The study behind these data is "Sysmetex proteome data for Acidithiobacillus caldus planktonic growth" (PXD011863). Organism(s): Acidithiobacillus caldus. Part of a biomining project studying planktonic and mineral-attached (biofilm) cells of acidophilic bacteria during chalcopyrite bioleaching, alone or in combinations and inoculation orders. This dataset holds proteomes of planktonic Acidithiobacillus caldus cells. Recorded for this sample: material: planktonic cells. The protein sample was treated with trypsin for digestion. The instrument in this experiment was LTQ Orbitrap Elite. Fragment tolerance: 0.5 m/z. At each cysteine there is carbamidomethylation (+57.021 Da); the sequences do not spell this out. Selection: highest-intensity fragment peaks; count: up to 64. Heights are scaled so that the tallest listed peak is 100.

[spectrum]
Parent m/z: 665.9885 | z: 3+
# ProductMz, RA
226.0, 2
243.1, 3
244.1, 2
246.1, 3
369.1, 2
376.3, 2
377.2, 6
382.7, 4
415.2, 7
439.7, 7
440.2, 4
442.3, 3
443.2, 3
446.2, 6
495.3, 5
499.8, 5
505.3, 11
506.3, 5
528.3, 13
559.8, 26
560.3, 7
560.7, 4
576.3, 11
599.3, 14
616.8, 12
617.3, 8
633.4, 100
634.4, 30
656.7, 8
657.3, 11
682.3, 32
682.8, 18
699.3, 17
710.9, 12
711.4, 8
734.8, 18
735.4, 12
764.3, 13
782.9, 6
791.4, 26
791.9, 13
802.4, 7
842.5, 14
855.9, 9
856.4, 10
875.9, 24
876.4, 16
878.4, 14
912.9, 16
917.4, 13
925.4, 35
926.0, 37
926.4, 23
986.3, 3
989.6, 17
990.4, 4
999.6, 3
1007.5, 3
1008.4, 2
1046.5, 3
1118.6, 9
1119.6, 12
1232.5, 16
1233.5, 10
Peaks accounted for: [(246.1, "y2"), (377.2, "y3"), (505.3, "y4"), (576.3, "y5"), (633.4, "y6"), (764.3, "y7"), (382.7, "y7++"), (878.4, "y8"), (439.7, "y8++"), (1007.5, "y9"), (699.3, "y12++"), (734.8, "y13++"), (791.4, "y14++"), (856.4, "y15++"), (912.9, "y16++"), (415.2, "b3"), (528.3, "b4"), (599.3, "b5"), (842.5, "b7"), (989.6, "b8"), (1118.6, "b9"), (559.8, "b9++"), (1232.5, "b10"), (616.8, "b10++"), (682.3, "b11++"), (710.9, "b12++"), (875.9, "b15++"), (925.4, "b16++"), (506.3, "y4 13C"), (634.4, "y6 13C"), (1233.5, "b10 13C")]
Peptide: [Carbamyl]-EIELADKFENMGAQMVK (probable)
Modified residues: carbamylation on the N-terminus
Elemental formula: C85H138N22O29S2
Calculated mass: 1994.9441 Da
Precursor mass error: -0.2 ppm
Explained intensity: 67%
Backbone bonds with an ion: 15 of 16
Protein: Chaperonin GroEL (groEL, A0A1E7YW66)
Position in protein: 59-75
Taxon: Acidithiobacillus caldus
Precursor neutral mass: 1994.944 Da